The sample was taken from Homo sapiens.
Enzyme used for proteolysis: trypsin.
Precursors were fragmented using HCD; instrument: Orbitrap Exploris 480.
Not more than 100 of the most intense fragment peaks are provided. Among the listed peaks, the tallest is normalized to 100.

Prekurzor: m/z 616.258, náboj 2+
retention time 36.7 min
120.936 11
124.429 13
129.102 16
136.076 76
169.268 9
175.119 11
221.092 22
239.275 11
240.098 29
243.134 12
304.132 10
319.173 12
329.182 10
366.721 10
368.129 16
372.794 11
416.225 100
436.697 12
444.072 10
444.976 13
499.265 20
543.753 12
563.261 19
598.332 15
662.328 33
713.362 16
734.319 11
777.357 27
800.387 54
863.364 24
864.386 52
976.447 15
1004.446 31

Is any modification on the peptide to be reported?
Yes, the peptide bears oxidation on M3 and oxidation on M7.

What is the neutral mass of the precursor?
That works out to 1230.501 Da: (m/z − 1.00728) × 2.

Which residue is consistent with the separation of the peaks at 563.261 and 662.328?
The residue mass of valine (V) is 99.068, which matches the gap of 99.067.

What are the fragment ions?
y1 +R (175.119); y3 +SG (319.173); y4 +P (416.225); y5 +M(+15.99) (563.261); y6 +V (662.328); y7 +D (777.357); y8 +S (864.386); b2 +YG (221.092); b3 +M(+15.99) (368.129); y5-CH4SO (499.265); y6-CH4SO (598.332); y7-CH4SO (713.362); y8-CH4SO (800.387); y10-CH4SO (1004.446); b3-CH4SO (304.132); immonium Y (136.076)

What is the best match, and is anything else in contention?
YGM(+15.99)SDVM(+15.99)PSGR (confidence 0.99)

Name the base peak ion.
m/z: 416.225 | Ion: y4 | Description: the last 4 residues (PSGR), charge 1+

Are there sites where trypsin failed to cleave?
The peptide contains none.

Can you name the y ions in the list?
y1, y3, y4, y5, y6, y7 and y8.

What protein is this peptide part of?
Pumilio homolog 1 (PUM1, Q14671), residues 819 to 829.